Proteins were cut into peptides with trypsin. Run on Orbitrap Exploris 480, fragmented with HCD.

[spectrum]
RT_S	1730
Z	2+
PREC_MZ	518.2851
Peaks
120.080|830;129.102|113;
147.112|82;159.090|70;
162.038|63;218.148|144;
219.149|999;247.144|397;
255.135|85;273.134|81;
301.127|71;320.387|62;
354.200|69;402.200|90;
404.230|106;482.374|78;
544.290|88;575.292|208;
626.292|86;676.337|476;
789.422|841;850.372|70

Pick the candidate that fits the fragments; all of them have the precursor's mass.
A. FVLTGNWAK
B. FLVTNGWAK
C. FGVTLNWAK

A
Matched ions (b and y): 7 for A, 5 for B and 3 for C.

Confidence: high
Ion assignments: a2 219.149, y7 789.422, imm F 120.080, y6 676.337, b2 247.144, y5 575.292, y2 218.148, y1-H2O 129.102, y3 404.230, y1 147.112, int. NW-CO 273.134, int. NW 301.127, imm W 159.090